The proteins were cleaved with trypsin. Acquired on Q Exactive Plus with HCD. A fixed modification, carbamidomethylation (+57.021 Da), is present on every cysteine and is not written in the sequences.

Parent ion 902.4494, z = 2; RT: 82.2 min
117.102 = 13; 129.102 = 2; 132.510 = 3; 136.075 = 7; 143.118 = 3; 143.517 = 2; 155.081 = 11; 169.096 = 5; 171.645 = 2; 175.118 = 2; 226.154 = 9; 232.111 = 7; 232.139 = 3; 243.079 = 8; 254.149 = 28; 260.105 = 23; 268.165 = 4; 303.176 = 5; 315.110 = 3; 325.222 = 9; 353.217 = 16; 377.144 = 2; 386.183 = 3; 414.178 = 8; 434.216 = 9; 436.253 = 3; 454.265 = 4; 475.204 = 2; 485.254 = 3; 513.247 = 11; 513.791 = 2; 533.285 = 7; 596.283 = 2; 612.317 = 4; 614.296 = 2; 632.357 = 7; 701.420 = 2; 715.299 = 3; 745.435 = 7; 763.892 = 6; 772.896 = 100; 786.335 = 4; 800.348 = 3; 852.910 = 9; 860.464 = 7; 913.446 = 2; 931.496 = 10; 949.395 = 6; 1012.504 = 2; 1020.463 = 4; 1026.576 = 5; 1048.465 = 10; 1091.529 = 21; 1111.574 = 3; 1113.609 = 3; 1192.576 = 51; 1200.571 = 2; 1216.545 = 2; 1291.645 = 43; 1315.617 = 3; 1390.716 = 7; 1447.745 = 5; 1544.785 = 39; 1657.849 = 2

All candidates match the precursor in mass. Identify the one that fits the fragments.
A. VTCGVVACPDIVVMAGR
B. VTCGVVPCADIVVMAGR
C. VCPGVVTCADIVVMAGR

Answer: C (VCPGVVTCADIVVMAGR). b and y ions matched: 9 for A, 11 for B and 21 for C.

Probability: 0.99
What each peak is:
internal PG	155.081
y1	175.118
a2	232.111
y2	232.139
internal PGV	254.149
b2	260.105
y3	303.176
internal CPG	315.110
internal PGVV	353.217
a4	386.183
b4	414.178
y4	434.216
internal PGVVT	454.265
a5	485.254
b5	513.247
y5	533.285
b6	612.317
internal PGVVTC	614.296
y6	632.357
y7	745.435
y15-H2O^2	763.892
y15^2	772.896
y16^2	852.910
y8	860.464
y9	931.496
y10	1091.529
y11	1192.576
y12	1291.645
y13	1390.716
y14	1447.745
y15	1544.785